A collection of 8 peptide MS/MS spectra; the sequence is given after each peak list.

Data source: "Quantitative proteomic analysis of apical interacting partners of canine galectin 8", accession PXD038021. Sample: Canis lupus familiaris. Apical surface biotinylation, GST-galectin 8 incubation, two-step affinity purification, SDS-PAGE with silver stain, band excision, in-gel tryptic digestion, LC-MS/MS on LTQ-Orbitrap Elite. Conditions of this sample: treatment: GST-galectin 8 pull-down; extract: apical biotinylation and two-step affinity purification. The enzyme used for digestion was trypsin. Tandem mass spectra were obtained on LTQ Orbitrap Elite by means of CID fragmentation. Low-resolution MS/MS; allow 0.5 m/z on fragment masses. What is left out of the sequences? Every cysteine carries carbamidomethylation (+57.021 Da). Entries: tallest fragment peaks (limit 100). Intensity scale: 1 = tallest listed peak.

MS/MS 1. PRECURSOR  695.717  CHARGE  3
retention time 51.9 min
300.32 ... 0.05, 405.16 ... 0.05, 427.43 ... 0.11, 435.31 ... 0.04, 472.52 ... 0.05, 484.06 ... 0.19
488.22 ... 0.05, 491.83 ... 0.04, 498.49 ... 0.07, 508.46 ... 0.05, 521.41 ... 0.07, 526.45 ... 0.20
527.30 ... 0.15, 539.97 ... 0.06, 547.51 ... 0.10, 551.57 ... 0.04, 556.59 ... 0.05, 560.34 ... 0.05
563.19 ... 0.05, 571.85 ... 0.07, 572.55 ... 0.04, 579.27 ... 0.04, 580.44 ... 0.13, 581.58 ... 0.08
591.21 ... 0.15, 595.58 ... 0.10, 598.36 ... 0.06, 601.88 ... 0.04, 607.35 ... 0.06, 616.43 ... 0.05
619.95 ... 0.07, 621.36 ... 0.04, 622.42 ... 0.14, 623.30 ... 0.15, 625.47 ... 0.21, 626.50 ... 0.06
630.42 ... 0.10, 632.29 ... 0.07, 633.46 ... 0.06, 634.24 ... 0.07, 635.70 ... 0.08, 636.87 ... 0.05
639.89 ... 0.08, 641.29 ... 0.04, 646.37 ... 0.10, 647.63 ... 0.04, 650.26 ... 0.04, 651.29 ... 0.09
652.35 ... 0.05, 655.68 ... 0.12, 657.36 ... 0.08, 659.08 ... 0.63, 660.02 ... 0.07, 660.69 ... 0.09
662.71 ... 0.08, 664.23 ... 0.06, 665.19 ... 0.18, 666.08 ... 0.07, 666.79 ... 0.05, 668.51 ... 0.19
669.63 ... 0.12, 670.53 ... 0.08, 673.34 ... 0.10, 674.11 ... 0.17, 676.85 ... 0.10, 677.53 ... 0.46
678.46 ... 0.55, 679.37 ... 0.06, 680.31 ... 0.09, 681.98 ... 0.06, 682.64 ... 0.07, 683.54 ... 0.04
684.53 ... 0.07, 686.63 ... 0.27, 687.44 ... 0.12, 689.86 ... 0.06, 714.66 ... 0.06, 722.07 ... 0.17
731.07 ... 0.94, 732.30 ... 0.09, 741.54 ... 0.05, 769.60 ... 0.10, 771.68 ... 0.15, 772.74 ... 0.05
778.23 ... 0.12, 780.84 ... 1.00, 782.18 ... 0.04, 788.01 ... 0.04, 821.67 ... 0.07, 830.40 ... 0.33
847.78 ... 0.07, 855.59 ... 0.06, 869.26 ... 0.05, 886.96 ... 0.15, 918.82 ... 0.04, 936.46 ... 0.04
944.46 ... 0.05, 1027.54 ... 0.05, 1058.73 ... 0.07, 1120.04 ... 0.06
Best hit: AELLVVGSPGPVPHLELSDR [99%]
From protein: Neural cell adhesion molecule L1 (L1CAM, A0A8P0TCY1)
Assigned peaks: 659.08 is y12 2+; 731.07 is y14 2+; 780.84 is y15 2+; 830.40 is y16 2+; 886.96 is y17 2+; 427.43 is b4; 526.45 is b5; 625.47 is b6; 769.60 is b8; 677.53 is b14 2+; 668.51 is b14-H2O 2+; 626.50 is b6 isotope

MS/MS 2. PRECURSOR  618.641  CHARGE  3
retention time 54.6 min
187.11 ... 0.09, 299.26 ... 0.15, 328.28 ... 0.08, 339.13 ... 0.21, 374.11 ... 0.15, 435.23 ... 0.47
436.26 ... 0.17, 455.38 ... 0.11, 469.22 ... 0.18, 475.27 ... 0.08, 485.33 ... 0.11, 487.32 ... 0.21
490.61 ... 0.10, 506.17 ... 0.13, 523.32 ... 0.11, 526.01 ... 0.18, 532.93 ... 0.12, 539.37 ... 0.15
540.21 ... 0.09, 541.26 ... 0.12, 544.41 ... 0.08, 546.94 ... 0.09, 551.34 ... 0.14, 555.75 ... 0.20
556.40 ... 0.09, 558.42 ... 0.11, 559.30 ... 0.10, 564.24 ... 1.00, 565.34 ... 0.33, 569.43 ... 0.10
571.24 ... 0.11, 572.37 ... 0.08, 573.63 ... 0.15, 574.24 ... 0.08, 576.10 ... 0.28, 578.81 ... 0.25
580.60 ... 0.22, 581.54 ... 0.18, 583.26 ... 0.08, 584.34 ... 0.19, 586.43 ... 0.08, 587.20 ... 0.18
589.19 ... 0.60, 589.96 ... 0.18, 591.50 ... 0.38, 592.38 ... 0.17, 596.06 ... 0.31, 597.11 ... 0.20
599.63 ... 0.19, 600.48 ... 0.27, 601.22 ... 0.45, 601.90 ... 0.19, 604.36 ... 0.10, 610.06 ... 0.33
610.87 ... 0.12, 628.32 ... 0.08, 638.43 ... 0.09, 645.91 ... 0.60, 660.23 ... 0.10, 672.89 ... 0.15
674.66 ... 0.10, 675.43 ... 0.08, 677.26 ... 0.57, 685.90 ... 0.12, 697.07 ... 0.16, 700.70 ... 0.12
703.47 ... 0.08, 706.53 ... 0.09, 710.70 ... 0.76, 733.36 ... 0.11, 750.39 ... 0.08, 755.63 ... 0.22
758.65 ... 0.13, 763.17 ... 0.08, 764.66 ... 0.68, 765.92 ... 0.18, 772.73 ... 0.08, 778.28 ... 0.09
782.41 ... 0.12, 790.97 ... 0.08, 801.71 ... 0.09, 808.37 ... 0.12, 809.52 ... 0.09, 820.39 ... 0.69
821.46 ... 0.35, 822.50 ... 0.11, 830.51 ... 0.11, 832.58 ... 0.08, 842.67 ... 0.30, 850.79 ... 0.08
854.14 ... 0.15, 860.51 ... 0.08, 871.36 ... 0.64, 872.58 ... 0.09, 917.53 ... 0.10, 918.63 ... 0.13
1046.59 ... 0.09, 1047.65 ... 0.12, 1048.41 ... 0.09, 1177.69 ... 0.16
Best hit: KENIVAFDEMIEPYR [99%]
Assigned peaks: 435.23 is y3; 564.24 is y4; 677.26 is y5; 808.37 is y6; 469.22 is y7 2+; 600.48 is y9 2+; 485.33 is b4; 584.34 is b5; 328.28 is b6 2+; 917.53 is b8; 1046.59 is b9; 589.19 is b10 2+; 645.91 is b11 2+; 710.70 is b12 2+; 436.26 is y3 isotope; 565.34 is y4 isotope

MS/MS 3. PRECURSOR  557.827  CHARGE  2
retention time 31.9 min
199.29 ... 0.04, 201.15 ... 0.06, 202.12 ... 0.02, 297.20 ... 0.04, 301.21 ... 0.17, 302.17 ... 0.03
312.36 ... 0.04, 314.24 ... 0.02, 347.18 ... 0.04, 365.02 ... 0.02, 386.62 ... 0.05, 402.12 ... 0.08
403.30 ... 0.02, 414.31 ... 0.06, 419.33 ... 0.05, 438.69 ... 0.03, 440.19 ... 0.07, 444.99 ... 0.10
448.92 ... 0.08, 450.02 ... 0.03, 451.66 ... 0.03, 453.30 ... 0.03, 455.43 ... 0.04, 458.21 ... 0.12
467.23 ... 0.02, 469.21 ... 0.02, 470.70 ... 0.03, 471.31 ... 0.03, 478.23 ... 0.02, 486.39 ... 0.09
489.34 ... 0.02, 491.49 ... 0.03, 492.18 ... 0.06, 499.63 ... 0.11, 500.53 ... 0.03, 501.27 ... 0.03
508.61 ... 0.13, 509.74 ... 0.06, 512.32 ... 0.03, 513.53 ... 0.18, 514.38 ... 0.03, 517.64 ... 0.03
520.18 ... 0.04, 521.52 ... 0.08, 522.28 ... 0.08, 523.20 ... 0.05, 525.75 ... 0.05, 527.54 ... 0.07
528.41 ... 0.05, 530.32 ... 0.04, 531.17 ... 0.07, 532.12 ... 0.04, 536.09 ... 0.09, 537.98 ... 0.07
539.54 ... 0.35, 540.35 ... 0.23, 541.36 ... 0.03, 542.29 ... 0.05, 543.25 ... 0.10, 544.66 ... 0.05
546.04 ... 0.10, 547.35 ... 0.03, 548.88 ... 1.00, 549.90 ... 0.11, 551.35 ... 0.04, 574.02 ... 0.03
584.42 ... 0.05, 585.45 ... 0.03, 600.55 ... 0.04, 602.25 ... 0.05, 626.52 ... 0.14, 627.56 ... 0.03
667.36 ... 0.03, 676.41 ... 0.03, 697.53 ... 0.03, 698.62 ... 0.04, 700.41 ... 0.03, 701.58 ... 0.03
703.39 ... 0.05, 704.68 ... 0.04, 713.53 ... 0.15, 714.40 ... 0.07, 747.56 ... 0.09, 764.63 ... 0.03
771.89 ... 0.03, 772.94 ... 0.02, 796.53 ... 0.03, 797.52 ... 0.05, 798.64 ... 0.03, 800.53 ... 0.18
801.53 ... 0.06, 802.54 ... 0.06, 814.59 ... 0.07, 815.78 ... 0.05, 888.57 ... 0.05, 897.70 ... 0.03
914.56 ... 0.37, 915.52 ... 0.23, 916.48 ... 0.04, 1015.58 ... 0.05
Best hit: VTNSSIVIGPK [99%]
Assigned peaks: 301.21 is y3; 414.31 is y4; 513.53 is y5; 626.52 is y6; 713.53 is y7; 800.53 is y8; 914.56 is y9; 1015.58 is y10; 508.61 is y10 2+; 201.15 is b2; 489.34 is b5; 814.59 is b8; 297.20 is b3-H2O; 471.31 is b5-H2O; 584.42 is b6-H2O; 796.53 is b8-H2O; 797.52 is b8-NH3; 548.88 is prec-H2O 2+; 514.38 is y5 isotope; 627.56 is y6 isotope; 714.40 is y7 isotope; 798.64 is b8-NH3 isotope; 801.53 is y8 isotope; 915.52 is y9 isotope

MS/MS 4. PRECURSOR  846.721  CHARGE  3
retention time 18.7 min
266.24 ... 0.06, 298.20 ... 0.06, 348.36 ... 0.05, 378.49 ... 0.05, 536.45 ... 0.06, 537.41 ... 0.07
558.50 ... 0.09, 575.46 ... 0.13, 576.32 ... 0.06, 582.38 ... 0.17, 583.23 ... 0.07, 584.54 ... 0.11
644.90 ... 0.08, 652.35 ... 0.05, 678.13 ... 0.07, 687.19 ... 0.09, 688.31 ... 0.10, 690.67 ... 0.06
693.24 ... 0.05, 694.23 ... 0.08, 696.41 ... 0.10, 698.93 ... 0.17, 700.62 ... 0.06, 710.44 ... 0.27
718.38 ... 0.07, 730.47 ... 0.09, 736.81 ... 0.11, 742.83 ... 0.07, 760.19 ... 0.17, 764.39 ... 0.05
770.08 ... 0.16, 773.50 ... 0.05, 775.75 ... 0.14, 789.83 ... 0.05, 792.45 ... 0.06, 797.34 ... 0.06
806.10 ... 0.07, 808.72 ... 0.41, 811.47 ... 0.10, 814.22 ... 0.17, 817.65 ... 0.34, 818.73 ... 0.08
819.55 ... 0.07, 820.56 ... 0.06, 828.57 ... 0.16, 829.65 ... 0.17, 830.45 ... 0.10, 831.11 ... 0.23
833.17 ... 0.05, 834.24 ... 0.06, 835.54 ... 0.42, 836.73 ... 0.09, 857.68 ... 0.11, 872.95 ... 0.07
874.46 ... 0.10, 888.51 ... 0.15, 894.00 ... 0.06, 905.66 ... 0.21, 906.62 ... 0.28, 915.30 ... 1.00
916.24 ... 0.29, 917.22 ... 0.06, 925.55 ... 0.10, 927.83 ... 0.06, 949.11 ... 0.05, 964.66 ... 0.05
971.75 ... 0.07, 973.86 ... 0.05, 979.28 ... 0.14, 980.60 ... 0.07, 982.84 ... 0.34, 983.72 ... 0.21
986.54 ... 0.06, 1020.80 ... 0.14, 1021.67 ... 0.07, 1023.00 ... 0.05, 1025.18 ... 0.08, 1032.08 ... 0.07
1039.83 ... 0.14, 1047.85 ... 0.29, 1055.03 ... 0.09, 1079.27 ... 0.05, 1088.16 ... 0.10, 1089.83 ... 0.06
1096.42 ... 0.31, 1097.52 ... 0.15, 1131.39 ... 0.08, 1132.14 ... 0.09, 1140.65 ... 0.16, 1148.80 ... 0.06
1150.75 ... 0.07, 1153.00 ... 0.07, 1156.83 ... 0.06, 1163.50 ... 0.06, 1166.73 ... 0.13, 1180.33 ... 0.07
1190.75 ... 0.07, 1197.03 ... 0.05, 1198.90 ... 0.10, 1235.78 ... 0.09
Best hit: DVTEHKPSASNHSQDQSDNLSNK [99%]
Assigned peaks: 348.36 is y3; 575.46 is y5; 690.67 is y6; 905.66 is y8; 1020.80 is y9; 1235.78 is y11; 915.30 is y17 2+; 979.28 is y18 2+; 1047.85 is y19 2+; 698.93 is y19 3+; 775.75 is y21 3+; 582.38 is b5; 710.44 is b6; 1166.73 is b11; 760.19 is b14 2+; 817.65 is b15 2+; 982.84 is b18 2+; 1039.83 is b19 2+; 1096.42 is b20 2+; 558.50 is y5-NH3; 888.51 is y8-NH3; 857.68 is y16-H2O 2+; 687.19 is y12 2+ or b13-H2O 2+; 808.72 is y22 3+ or b15-H2O 2+; 576.32 is y5 isotope; 583.23 is b5 isotope; 1021.67 is y9 isotope

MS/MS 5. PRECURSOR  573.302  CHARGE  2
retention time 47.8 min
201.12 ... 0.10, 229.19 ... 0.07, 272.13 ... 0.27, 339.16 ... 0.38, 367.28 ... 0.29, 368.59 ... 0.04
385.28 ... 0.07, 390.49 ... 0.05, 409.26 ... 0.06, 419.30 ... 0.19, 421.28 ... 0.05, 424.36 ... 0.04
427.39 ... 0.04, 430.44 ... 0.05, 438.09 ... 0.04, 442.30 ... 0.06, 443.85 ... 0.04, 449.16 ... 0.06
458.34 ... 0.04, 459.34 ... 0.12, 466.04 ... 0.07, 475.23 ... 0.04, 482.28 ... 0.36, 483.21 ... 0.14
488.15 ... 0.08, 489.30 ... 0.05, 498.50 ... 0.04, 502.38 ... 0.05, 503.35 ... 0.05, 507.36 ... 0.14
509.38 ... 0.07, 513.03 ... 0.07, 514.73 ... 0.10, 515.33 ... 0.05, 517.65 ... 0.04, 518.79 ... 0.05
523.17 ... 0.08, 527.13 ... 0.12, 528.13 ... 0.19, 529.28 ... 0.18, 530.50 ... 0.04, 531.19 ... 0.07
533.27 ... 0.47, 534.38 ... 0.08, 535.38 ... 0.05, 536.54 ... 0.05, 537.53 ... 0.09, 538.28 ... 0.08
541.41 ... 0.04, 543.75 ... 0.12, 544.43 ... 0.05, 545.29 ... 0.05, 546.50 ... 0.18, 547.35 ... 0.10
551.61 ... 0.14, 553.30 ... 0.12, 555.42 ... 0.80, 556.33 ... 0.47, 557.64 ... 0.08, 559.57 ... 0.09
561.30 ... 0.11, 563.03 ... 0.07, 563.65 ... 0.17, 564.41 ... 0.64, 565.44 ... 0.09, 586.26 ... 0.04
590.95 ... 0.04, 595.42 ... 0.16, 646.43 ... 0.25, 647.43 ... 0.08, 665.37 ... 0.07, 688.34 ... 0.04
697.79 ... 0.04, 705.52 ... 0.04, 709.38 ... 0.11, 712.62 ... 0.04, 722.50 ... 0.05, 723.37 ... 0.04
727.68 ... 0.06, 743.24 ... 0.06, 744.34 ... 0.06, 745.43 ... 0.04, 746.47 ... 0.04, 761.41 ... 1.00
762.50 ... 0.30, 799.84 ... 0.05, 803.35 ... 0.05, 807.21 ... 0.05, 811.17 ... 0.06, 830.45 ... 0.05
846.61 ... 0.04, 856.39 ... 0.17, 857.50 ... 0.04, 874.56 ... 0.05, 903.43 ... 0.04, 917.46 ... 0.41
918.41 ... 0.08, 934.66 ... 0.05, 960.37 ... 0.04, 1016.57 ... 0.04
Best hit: EVGVDINFPR [99%]
From protein: AHNAK nucleoprotein (AHNAK, A0A8C0MJ24)
Assigned peaks: 272.13 is y2; 419.30 is y3; 533.27 is y4; 646.43 is y5; 761.41 is y6; 917.46 is y8; 459.34 is y8 2+; 1016.57 is y9; 229.19 is b2; 385.28 is b4; 874.56 is b8; 367.28 is b4-H2O; 482.28 is b5-H2O; 709.38 is b7-H2O; 856.39 is b8-H2O; 201.12 is a2; 564.41 is prec-H2O 2+; 483.21 is b5-H2O isotope; 534.38 is y4 isotope; 647.43 is y5 isotope; 762.50 is y6 isotope; 918.41 is y8 isotope

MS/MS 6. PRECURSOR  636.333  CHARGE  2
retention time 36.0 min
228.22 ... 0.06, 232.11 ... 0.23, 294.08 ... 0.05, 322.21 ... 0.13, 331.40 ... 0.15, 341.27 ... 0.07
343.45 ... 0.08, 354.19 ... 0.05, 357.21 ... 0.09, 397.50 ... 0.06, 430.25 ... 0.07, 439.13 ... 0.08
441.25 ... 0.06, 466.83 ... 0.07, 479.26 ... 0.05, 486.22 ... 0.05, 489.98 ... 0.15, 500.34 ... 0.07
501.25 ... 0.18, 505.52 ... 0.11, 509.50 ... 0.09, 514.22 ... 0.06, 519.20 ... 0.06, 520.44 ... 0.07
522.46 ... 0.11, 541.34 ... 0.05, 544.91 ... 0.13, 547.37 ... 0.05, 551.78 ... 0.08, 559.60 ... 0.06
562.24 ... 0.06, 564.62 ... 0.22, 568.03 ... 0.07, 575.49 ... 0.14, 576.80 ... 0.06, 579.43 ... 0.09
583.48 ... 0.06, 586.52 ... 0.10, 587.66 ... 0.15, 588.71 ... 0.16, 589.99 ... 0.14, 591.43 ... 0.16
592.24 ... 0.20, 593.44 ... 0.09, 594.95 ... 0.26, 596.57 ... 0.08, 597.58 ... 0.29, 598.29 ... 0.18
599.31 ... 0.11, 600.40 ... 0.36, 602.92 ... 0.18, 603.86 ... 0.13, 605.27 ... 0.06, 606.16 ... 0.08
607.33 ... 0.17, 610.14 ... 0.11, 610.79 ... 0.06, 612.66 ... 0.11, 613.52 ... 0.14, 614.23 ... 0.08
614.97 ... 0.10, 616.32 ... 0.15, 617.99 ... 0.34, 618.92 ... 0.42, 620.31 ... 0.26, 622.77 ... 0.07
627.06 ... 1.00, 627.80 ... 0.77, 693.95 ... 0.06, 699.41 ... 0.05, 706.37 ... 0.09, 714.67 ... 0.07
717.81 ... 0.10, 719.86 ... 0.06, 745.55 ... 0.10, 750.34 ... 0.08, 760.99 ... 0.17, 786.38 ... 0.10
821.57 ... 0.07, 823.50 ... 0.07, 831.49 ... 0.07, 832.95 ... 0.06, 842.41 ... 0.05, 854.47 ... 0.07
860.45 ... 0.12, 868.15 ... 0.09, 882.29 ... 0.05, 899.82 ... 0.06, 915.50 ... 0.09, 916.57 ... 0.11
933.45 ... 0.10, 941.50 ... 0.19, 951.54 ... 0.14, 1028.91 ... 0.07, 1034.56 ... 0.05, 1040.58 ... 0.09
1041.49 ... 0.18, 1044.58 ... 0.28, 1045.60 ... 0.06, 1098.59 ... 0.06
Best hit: VQEELDQVVGR [99%]
From protein: Cytochrome P450 family 1 subfamily B member 1 (CYP1B1, A0A8C0TQT8)
Assigned peaks: 232.11 is y2; 331.40 is y3; 430.25 is y4; 786.38 is y7; 915.50 is y8; 1044.58 is y9; 228.22 is b2; 357.21 is b3; 486.22 is b4; 842.41 is b7; 941.50 is b8; 1040.58 is b9; 541.34 is y5-NH3; 627.06 is prec-H2O 2+; 1045.60 is y9 isotope

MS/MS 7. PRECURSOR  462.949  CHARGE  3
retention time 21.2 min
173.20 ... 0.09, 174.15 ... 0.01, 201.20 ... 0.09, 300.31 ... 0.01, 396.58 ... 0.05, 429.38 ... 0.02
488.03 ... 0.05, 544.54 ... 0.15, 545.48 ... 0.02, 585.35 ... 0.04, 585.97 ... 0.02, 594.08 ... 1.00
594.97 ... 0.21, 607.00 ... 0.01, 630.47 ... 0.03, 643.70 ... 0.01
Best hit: TVVIKGEVNKTAK [90%]
Assigned peaks: 488.03 is y9 2+; 544.54 is y10 2+; 594.08 is y11 2+; 396.58 is y11 3+; 201.20 is b2; 173.20 is a2

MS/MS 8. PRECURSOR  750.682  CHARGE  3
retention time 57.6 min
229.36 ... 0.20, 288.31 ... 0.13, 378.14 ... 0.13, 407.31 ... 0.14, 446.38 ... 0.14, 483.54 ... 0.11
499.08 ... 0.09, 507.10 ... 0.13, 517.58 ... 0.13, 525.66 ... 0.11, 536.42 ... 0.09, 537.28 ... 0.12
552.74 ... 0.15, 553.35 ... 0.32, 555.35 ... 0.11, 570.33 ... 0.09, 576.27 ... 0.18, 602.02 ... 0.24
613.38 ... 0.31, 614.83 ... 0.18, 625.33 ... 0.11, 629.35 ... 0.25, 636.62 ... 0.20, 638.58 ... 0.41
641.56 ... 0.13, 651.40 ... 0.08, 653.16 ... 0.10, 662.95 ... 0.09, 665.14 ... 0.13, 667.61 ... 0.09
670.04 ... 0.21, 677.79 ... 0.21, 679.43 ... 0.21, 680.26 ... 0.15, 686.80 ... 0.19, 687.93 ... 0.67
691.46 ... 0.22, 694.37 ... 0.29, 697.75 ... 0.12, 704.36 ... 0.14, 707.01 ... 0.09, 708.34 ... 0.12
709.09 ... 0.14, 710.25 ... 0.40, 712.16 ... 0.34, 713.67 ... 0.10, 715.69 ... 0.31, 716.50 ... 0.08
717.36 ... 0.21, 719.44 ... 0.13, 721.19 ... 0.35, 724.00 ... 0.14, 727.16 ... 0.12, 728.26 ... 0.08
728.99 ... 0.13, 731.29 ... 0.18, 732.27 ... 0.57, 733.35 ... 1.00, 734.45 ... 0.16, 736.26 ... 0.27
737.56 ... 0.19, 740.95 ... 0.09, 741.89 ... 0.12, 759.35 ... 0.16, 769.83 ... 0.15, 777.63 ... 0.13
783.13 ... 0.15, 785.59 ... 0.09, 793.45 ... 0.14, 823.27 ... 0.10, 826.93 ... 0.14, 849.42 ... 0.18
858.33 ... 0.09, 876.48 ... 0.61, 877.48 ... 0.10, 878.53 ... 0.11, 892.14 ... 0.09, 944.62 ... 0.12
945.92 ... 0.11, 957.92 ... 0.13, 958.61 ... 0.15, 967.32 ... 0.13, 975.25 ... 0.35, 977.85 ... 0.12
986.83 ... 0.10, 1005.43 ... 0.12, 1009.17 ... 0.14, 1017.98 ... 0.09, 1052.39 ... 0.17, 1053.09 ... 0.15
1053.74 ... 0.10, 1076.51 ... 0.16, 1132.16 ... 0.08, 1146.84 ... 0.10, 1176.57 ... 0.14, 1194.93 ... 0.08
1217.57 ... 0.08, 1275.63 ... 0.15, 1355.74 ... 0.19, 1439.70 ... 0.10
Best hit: [Gln->pyro-Glu]-QFYDQALQQAVVDDEANNAK [90%]
Assigned peaks: 446.38 is y4; 876.48 is y8; 975.25 is y9; 793.45 is y15 2+; 537.28 is b4; 665.14 is b5; 736.26 is b6; 849.42 is b7; 553.35 is b9 2+; 1176.57 is b10; 1275.63 is b11; 638.58 is b11 2+; 687.93 is b12 2+; 1052.39 is b19 2+; 858.33 is y8-H2O or b15-H2O 2+; 877.48 is y8 isotope